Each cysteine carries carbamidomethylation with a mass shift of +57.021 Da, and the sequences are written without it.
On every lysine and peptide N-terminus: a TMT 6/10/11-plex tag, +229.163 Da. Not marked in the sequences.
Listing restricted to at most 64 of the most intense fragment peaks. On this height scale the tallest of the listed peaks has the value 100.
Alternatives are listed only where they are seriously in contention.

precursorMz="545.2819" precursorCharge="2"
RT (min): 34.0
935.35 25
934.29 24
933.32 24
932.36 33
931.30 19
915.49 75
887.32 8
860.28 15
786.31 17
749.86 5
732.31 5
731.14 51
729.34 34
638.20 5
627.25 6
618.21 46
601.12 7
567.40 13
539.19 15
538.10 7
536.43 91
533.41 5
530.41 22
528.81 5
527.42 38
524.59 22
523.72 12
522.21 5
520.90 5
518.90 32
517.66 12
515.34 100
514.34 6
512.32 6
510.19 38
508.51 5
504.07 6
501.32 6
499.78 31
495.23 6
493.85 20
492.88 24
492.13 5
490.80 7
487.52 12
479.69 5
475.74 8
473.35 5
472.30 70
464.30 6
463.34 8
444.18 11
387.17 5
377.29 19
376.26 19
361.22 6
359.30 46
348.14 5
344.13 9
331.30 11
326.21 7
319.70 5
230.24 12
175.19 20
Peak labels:
y1+ 175.19
a1+ 331.30
y3-NH3+ 344.13
b1+ 359.30
y3+ 361.22
a2+ 444.18
b2+ 472.30
b2+ M+1 473.35
y4-NH3+ 504.07
precursor-H2O++ 536.43
y5-NH3+ 601.12
y5+ 618.21
b4+ 729.34
y6+ 731.14
y6+ M+1 732.31
b5+ 786.31
b6+ 915.49
Peptide candidates:
- ELPCGER [0.98]
Modified residues: only the fixed ones
Elemental formula: C42[13C]4H77N12[15N]O15S
Monoisotopic mass: 1088.5487 Da
Precursor mass error: +0.5 ppm
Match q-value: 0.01
Precursor neutral mass: 1088.549 Da

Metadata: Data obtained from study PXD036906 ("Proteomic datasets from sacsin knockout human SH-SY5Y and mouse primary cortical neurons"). Source species: Mus musculus. Digestion of the proteins employed trypsin. Fragmentation method: CID. Fragment masses are of low resolution, good to about 0.5 m/z.